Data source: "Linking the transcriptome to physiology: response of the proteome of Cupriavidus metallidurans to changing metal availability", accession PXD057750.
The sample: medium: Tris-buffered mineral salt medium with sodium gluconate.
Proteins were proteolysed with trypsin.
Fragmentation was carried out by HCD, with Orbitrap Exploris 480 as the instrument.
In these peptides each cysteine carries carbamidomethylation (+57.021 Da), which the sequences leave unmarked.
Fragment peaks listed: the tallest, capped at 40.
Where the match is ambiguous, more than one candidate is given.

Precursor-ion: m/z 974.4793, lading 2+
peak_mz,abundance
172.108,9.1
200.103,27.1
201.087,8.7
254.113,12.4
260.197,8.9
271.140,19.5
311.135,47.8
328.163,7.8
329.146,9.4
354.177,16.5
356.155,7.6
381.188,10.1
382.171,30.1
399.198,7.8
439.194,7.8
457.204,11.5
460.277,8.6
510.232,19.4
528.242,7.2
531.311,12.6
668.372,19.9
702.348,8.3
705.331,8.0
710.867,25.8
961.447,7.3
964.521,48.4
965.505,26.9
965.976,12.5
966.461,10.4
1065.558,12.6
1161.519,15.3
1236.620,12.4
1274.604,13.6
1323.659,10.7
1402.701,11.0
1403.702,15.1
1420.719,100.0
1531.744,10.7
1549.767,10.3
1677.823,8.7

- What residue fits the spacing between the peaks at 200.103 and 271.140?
  The gap comes to 71.037. The residue that fits is alanine (A), residue mass 71.037.

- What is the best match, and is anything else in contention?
  QAAGAEPSGNTPAQHAAEIK, probability 0.99

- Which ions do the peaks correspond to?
  260.197 -> y2 +IK, 460.277 -> y4 +AE, 531.311 -> y5 +A, 668.372 -> y6 +H, 964.521 -> y9 +PAQ, 1065.558 -> y10 +T, 1236.620 -> y12 +GN, 1323.659 -> y13 +S, 1420.719 -> y14 +P, 710.867 -> y14²⁺, 1549.767 -> y15 +E, 1677.823 -> y17 +GA, 200.103 -> b2 +QA, 271.140 -> b3 +A, 328.163 -> b4 +G, 399.198 -> b5 +A, 528.242 -> b6 +E, 1402.701 -> y14-H2O, 1403.702 -> y14-NH3, 702.348 -> y14-NH3²⁺, 1531.744 -> y15-H2O, 254.113 -> b3-NH3, 311.135 -> b4-NH3, 381.188 -> b5-H2O, 382.171 -> b5-NH3, 510.232 -> b6-H2O, 172.108 -> a2, 965.976 -> parent-NH3²⁺, 201.087 -> AE internal, 329.146 -> AGAE internal, 356.155 -> PSGN internal, 457.204 -> PSGNT internal

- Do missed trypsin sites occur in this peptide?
  Missed cleavages: none.

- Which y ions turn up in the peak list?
  y2, y4, y5, y6, y9, y10, y12, y13, y14, y15 and y17.